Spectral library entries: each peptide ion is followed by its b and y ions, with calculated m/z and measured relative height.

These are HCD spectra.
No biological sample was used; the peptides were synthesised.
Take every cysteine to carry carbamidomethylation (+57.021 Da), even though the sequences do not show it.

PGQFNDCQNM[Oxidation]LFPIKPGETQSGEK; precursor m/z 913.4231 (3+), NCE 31
147.113	8	y1
155.081	5	b2
276.155	2	y2
283.140	35	b3
333.177	7	y3
420.209	10	y4
430.208	12	b4
466.720	5	y9^2
530.767	17	y10^2
544.251	9	b5
548.267	4	y5
587.309	1	y11^2
635.836	28	y12^2
649.315	8	y6
659.278	13	b6
709.370	12	y13^2
778.358	2	y7
819.309	3	b7
835.379	6	y8
839.429	1	y15^2
896.451	5	y16^2
932.432	100	y9
947.368	7	b8
952.445	2	b16^2
960.480	3	y17^2
1040.495	5	y18^2
1060.527	22	y10
1061.411	5	b9
1098.009	3	y19^2
1155.031	5	y20^2
1173.611	3	y11
1208.446	7	b10
1270.664	55	y12
1321.530	8	b11
1417.732	9	y13
1468.598	5	b12
1530.816	3	y14

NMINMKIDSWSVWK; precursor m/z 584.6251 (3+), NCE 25
147.113	3	y1
246.091	20	b2
333.192	6	y2
353.190	1	y5^2
359.175	8	b3
396.706	1	y6^2
432.261	2	y3
473.218	1	b4
480.736	1	b8^2
510.761	1	y8^2
519.293	6	y4
574.809	4	y9^2
604.258	1	b5
640.329	9	y10^2
697.350	47	y11^2
705.372	3	y5
732.353	1	b6
753.892	100	y12^2
792.404	6	y6
819.413	9	y13^2
907.431	10	y7
960.464	1	b8
1020.515	8	y8
1047.496	1	b9
1148.610	3	y9
1279.650	1	y10

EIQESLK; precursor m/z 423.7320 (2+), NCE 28
147.113	44	y1
243.134	9	b2
260.197	15	y2
302.669	18	y5^2
347.229	54	y3
359.211	7	y6^2
476.271	90	y4
604.330	100	y5
717.414	4	y6

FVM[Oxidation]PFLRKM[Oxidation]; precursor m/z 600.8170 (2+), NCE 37
166.053	22	y1
247.144	76	b2
294.148	5	y2
394.180	16	b3
404.231	22	y6^2
450.249	8	y3
477.749	6	y7^2
563.333	11	y4
710.402	13	y5
807.455	100	y6
954.490	22	y7

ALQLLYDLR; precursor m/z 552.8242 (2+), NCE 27
175.119	5	y1
185.128	34	b2
283.650	1	y4^2
288.203	51	y2
313.187	66	b3
340.192	7	y5^2
396.734	1	y6^2
403.230	23	y3
426.271	28	b4
460.764	15	y7^2
517.306	3	y8^2
539.355	9	b5
566.293	81	y4
679.377	84	y5
702.419	2	b6
792.461	100	y6
817.445	1	b7
920.520	53	y7